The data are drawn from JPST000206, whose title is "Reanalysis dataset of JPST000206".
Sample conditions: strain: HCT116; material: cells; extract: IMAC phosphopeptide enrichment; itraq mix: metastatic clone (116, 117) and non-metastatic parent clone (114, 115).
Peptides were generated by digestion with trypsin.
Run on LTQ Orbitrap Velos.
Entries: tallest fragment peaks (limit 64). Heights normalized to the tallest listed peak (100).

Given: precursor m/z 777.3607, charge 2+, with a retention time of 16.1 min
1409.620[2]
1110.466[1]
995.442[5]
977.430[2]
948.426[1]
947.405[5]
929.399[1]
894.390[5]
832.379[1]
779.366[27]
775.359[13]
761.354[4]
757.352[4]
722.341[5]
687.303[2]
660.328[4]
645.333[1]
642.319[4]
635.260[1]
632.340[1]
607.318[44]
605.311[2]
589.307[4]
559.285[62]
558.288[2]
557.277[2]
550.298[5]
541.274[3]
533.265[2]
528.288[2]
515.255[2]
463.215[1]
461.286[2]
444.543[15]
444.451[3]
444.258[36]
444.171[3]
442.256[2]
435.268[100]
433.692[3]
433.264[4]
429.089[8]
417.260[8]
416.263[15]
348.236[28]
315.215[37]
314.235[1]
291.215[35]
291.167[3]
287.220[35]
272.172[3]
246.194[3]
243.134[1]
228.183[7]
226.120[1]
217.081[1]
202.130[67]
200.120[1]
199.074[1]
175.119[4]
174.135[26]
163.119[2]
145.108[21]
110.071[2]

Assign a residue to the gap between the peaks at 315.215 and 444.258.
The spacing comes out at 129.043. That corresponds to glutamate (E), residue mass 129.043.

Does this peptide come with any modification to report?
Yes, list an iTRAQ 4-plex tag on the N-terminus and an iTRAQ 4-plex tag on K13.

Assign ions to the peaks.
ion	m/z
y1 +K[iTRAQ4plex]	291.215
y2 +G	348.236
y3 +S	435.268
y4 +D	550.298
y5 +G	607.318
y6 +D	722.341
y7 +G	779.366
y8 +D	894.390
y9 +T	995.442
y10 +D	1110.466
b1 +[iTRAQ4plex]-G	202.130
b2 +L	315.215
b3 +E	444.258
b4 +D	559.285
b5 +T	660.328
b6 +D	775.359
b7 +G	832.379
b8 +D	947.405
y3-H2O	417.260
y4-NH3	533.265
y5-H2O	589.307
y7-H2O	761.354
y9-H2O	977.430
b4-H2O	541.274
b5-H2O	642.319
b6-H2O	757.352
b8-H2O	929.399
a1	174.135
a2	287.220
a3	416.263
a5	632.340
internal DT-H2O	199.074
internal DT	217.081
internal LE	243.134
tag ion	145.108

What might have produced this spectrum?
[iTRAQ4plex]-GLEDTDGDGDSGK[iTRAQ4plex]
ID confidence: 0.99

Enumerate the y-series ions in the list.
y1, y2, y3, y4, y5, y6, y7, y8, y9 and y10.

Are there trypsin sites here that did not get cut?
Zero.